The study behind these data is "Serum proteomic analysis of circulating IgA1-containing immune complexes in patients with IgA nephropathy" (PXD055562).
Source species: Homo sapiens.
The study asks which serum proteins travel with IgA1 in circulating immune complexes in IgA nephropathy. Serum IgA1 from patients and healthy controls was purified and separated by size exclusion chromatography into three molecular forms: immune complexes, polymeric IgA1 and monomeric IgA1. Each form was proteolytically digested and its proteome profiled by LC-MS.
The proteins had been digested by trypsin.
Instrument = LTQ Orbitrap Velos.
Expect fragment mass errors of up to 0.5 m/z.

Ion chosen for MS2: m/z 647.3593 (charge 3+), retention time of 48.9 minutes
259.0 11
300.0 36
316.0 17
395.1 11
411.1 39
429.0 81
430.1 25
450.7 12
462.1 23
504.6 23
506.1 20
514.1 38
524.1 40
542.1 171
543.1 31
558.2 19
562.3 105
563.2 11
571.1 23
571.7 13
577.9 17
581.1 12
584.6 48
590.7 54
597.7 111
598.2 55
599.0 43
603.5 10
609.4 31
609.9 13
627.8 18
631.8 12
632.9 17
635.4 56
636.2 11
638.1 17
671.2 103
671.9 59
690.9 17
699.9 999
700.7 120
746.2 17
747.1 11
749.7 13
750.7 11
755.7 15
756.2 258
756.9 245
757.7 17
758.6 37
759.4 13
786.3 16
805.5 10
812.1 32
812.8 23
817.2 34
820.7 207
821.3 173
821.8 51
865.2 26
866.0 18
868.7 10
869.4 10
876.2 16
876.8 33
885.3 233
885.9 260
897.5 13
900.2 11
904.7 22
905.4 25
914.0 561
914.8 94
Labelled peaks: y_8^2+ at 462.1; y_10^2+ at 562.3; y_11^2+ at 597.7; y_13^2+ at 699.9; y_14^2+ at 756.9; y_15^2+ at 820.7; y_16^2+ at 885.9; y_17^2+ at 914.0; b_4 at 429.0; b_5 at 542.1; b_8 at 817.2; b_12^2+ at 635.4; b_4-18 at 411.1; b_5-18 at 524.1; y_6 or y_12^2+ at 671.2; b_5 M+1 at 543.1
Best candidate: LGEELGFASLHDLQLLGK
Assignment confidence: very likely
Formula: C88H142N22O27
Monoisotopic mass: 1939.0415 Da
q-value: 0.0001
Source protein: Apolipoprotein B-100 (APOB, P04114)
Residues: 780-797
Species: Homo sapiens
Precursor neutral mass: 1939.056 Da
Residues whose order the peaks leave open: G6-F7, S9-L10, H11-D12, L13-K18